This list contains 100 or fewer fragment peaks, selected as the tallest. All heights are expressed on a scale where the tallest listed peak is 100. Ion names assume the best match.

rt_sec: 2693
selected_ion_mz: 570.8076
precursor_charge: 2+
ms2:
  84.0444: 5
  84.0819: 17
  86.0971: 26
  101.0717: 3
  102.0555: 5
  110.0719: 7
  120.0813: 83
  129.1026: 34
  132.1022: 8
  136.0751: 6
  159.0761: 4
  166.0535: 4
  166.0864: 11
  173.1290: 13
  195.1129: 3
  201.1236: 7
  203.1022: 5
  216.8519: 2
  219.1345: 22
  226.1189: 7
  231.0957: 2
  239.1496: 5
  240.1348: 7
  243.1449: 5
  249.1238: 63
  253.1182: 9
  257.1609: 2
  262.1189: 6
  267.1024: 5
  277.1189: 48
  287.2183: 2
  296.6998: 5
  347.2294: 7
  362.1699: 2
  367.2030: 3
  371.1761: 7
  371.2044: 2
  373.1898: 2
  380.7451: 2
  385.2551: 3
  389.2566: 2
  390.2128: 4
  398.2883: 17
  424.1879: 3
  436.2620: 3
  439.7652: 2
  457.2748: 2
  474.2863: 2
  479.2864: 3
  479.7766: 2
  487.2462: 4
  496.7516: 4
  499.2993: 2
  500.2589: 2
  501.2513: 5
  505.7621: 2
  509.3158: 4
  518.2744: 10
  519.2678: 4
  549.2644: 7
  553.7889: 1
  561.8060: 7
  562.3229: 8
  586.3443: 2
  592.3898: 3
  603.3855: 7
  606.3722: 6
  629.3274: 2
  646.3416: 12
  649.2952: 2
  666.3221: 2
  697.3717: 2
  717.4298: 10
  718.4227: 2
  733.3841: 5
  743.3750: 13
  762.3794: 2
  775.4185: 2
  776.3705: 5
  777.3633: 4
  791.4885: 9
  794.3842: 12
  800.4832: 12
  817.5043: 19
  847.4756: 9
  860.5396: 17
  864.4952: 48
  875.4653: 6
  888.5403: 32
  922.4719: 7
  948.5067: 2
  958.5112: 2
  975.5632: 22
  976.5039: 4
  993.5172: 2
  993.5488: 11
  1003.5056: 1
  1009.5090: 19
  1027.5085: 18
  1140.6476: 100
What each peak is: 132.10 y1 +I | 219.13 y2 +S | 347.23 y3 +K | 603.39 y5 +KQ | 717.43 y6 +N | 864.50 y7 +F | 277.12 b2 +FE | 424.19 b3 +F | 666.32 b5 +NK | 794.38 b6 +Q | 922.47 b7 +K | 1009.51 b8 +S | 201.12 y2-H2O | 457.27 y4-H2O | 847.48 y7-NH3 | 976.50 y8-NH3 | 649.30 b5-NH3 | 776.37 b6-H2O | 777.36 b6-NH3 | 496.75 b8-NH3++ | 249.12 a2 | 561.81 prec-H2O++ | 243.14 internal-NK | 257.16 internal-KQ | 262.12 internal-FN | 371.20 internal-NKQ | 385.26 internal-KQK | 390.21 internal-FNK | 499.30 internal-NKQK | 518.27 internal-FNKQ | 84.04 imm. E-H2O | 84.08 imm. K-NH3 | 86.10 imm. L/I | 101.07 imm. Q | 102.06 imm. E | 120.08 imm. F
Rank 1: FEFNKQKSI, probability 0.99
Formula: C53H81N13O15
Monoisotopic mass: 1139.5975 Da
Precursor mass error: +2.7 ppm
Matched intensity: 48%
Cleavages seen: 7 of 8
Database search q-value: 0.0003
Protein match: Dedicator of cytokinesis protein 10 (DOCK10, Q96BY6)
Position in protein: 1595-1603
Another precursor seems to contribute: RLKPPPQASF (2+, m/z 570.83): 166.09 y1 | 253.12 y2 | 398.29 b3 | 549.26 y5 | 592.39 b5 | 743.38 y7 | 817.50 b7 | 888.54 b8

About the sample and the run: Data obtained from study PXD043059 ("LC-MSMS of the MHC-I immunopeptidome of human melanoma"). Sample origin: Homo sapiens. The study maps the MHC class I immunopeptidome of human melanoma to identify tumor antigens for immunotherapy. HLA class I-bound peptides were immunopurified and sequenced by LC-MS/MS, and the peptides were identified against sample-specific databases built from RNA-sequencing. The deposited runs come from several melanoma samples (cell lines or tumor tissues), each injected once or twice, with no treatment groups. Sample details: extract: MHC class I immunoprecipitated peptides. Undigested sample; no protease applied. Instrument: orbitrap.